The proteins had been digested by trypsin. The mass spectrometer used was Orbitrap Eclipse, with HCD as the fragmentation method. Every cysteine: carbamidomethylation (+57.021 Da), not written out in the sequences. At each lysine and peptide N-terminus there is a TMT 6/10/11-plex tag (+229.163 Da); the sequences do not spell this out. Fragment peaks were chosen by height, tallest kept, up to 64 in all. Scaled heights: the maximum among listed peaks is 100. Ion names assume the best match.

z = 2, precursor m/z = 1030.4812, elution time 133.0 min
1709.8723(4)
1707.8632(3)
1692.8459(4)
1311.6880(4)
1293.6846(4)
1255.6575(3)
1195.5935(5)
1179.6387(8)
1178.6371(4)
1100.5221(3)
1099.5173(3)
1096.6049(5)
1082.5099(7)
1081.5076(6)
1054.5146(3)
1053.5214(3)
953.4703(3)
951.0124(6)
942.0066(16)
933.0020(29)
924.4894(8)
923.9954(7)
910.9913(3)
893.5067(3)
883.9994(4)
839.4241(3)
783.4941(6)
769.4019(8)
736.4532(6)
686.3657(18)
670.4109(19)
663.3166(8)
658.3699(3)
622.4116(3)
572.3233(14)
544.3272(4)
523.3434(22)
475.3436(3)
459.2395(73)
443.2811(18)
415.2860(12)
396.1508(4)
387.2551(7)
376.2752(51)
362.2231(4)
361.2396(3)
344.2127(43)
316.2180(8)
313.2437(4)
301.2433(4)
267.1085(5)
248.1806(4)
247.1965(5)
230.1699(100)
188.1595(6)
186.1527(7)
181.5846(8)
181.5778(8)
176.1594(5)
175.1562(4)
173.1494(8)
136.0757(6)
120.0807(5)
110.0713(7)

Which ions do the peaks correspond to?
376.2752: y1
523.3434: y2
670.4109: y3
783.4941: y4
344.2127: b1
459.2395: b2
572.3233: b3
686.3657: b4
769.4019: b5-H3PO4
316.2180: a1
544.3272: a3
658.3699: a4
120.0807: immonium F
230.1699: whole tag

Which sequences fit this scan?
NDINT[Phospho]S[Phospho]NEIFFK, probability 99%

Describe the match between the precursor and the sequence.
The calculated m/z comes out at 1030.4808, for an error of +0.4 ppm.

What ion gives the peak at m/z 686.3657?
m/z: 686.3657 | Ion: b4 | Description: the first 4 residues (NDIN), charge 1+

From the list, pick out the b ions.
b1, b2, b3 and b4.